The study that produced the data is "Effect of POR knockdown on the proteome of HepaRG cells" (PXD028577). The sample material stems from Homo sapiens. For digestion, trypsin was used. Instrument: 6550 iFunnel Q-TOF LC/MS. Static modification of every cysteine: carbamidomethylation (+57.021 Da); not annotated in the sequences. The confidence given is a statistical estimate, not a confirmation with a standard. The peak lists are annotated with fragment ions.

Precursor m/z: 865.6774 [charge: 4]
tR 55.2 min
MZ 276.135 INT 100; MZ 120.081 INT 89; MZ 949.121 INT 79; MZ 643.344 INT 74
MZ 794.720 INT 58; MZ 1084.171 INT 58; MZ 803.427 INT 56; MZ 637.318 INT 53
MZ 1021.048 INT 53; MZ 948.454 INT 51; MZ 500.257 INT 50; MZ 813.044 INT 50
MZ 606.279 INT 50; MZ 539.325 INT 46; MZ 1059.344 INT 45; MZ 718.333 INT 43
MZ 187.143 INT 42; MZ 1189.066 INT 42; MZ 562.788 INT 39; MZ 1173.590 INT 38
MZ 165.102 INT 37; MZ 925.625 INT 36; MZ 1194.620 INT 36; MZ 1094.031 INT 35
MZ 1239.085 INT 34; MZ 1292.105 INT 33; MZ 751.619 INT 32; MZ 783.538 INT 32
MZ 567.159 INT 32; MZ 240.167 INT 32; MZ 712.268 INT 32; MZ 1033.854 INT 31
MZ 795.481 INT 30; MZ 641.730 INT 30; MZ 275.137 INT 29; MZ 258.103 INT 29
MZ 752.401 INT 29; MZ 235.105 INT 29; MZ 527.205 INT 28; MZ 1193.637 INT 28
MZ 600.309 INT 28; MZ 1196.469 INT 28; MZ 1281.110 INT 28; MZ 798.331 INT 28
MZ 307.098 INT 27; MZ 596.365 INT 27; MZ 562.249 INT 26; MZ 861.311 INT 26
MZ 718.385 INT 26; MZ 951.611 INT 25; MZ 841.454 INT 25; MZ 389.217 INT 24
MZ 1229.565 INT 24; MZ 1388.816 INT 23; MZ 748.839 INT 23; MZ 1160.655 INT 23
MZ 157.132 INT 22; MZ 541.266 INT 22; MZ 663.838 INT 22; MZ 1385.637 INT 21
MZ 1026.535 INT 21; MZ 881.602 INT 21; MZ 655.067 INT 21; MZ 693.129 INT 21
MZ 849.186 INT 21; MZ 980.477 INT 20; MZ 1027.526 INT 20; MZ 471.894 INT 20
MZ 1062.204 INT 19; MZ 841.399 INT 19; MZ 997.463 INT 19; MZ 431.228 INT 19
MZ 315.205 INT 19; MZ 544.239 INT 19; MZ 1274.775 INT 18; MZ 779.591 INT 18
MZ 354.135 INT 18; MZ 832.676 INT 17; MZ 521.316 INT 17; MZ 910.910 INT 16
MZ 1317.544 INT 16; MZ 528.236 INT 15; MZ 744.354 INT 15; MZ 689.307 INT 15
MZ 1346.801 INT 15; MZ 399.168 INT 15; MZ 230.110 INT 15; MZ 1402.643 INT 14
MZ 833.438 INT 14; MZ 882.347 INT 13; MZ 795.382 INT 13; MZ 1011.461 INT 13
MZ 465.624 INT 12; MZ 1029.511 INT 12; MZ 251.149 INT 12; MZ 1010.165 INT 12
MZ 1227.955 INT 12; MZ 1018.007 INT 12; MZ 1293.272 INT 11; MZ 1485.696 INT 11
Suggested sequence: no peptide assigned